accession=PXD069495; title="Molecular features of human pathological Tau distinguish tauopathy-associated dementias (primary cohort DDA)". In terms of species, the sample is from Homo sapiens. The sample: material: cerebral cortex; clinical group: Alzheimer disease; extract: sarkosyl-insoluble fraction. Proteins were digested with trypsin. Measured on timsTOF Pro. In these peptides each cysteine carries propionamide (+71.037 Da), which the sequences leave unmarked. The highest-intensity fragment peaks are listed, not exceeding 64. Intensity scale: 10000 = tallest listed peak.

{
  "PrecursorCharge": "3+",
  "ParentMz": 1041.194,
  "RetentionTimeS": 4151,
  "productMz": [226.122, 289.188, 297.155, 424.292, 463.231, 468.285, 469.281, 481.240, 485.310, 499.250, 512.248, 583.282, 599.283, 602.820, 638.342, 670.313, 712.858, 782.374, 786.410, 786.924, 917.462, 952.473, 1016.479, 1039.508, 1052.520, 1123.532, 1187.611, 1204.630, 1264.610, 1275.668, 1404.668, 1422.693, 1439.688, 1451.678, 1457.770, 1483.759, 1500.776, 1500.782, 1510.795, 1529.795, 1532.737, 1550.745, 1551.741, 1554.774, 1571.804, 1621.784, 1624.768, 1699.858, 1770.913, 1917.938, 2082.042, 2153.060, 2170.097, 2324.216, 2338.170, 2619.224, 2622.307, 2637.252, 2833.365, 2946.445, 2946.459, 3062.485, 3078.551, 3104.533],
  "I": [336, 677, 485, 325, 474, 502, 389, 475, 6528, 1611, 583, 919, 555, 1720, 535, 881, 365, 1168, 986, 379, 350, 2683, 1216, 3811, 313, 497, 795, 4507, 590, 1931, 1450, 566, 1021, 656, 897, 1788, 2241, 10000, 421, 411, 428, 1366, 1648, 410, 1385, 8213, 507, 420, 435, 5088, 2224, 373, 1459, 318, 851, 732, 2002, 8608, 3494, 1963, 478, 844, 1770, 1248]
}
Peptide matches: {"DSRVSVTKPFM[+15.9949]LPPVAASSLRNDSSSSNR": "60%"}
Neutral mass: 3120.560 Da
Fragment assignments: y4 463.23; b14++ 786.41; b11 1264.61; y14 1451.68; b13-NH3 1457.77; y15-H2O 1532.74; y15 1550.75; y15 isotope 1551.74; b14-NH3 1554.77; b14 1571.80; b27 2833.37